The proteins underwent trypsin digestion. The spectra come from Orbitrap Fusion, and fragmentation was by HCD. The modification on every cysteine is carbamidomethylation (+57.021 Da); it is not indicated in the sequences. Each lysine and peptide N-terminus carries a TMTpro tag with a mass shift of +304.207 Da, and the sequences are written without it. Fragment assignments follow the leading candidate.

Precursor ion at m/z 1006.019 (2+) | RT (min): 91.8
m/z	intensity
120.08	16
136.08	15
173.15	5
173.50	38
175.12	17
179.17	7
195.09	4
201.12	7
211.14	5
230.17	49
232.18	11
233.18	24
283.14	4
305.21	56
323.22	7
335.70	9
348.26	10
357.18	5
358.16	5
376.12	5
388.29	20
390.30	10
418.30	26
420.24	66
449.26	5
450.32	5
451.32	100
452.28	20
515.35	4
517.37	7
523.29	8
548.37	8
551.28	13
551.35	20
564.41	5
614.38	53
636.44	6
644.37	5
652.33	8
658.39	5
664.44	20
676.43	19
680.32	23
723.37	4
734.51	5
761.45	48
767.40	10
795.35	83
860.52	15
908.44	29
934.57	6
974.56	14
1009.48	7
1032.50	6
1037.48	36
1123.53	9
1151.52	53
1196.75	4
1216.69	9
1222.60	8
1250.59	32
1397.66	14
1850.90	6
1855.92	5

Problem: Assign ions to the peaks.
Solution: 451.32 y1 +K, 614.38 y2 +Y, 761.45 y3 +F, 860.52 y4 +V, 974.56 y5 +N, 1216.69 y7 +LE, 420.24 b1 +D, 551.28 b2 +M, 680.32 b3 +E, 795.35 b4 +D, 908.44 b5 +L, 1037.48 b6 +E, 1151.52 b7 +N, 1250.59 b8 +V, 1397.66 b9 +F, 523.29 a2, 652.33 a3, 1009.48 a6, 1123.53 a7, 1222.60 a8, 357.18 int(LEN), 358.16 int(EDL), 376.12 int(MED), 120.08 imm F, 136.08 imm Y, 305.21 cleaved tag

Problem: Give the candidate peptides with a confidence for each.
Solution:
- DMEDLENVFYK: near certain, 99%